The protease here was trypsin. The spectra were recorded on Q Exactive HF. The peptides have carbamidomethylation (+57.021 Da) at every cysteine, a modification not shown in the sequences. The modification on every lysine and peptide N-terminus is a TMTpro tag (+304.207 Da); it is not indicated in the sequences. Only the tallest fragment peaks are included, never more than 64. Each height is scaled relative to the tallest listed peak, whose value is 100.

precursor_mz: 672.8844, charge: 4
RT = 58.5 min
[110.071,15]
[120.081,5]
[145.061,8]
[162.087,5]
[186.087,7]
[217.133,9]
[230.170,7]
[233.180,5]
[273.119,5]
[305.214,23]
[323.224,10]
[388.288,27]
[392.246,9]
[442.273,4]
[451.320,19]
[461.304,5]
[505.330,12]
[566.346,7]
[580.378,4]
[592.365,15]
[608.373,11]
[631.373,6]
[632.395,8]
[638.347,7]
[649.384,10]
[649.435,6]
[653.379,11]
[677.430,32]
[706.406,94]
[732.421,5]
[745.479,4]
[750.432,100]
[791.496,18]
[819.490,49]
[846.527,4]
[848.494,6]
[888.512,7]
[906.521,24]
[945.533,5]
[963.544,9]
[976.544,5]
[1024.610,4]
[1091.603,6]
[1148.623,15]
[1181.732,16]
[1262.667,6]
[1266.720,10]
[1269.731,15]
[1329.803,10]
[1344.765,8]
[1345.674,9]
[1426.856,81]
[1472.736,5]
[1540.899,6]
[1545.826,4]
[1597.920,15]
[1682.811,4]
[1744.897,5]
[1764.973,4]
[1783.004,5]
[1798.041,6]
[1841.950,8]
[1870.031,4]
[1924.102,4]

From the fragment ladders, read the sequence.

Since the precursor at m/z 672.8844 has charge 4+, its neutral mass is 2687.508 Da.

Series: y; read from: C-terminus; start: water plus a proton (19.018):
y1 451.320: +432.302 = K(+304.21)
y2 566.346: +115.026 = D
y3 653.379: +87.033 = S
y4 750.432: +97.053 = P
y6 1329.803: +579.371 = a gap that could be F + K(+304.21)
y7 1426.856: +97.053 = P
y8 1540.899: +114.043 = N
y9 1597.920: +57.021 = G
y11 1783.004: +185.084 = a gap that could be A + N, or G + Q
y12 1870.031: +87.027 = S
Last y -> MH+ (whole peptide): 818.48 = a gap (residues unknown)

b series, N-terminal end first, starting from the mass of a proton (1.007):
b1 392.246: +391.239 = S with the terminal +304.21
b2 505.330: +113.084 = L/I
b3 592.365: +87.035 = S
b4 649.384: +57.019 = G
b5 706.406: +57.022 = G
b6 819.490: +113.084 = L/I
b7 906.521: +87.031 = S
b8 963.544: +57.023 = G
b9 1091.603: +128.059 = Q
b10 1148.623: +57.020 = G
b11 1262.667: +114.044 = N

Reading, N- to C-terminus: SLSGGLSGQGNP<579.371>PSDK (unresolved stretches are given as masses). Read L as L or I.

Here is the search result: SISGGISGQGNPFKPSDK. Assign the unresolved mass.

The gap of 579.371 is FK(tmtpro), calculated 579.371.
Total: 2687.506 Da calculated, 2687.508 Da from the precursor.

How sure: very high, 99%
Assignments:
750.432  y4
706.406  b5
1426.856  y7
819.490  b6
677.430  int. PFK
906.521  b7
305.214  cleaved tag
451.320  y1
791.496  a6
592.365  b3
1148.623  b10
1597.920  y9
505.330  b2
653.379  y3
649.384  b4
1329.803  y6
963.544  b8
392.246  b1
1344.765  parent(2+)
145.061  int. SG
566.346  y2
888.512  b7-H2O
186.087  int. GQ
1540.899  y8
631.373  b4-H2O
1091.603  b9
1262.667  b11
732.421  y4-H2O
273.119  int. SGQ
945.533  b8-H2O
120.081  F immonium
976.544  int. PFKPSD
1783.004  y11
580.378  int. FK
1870.031  y12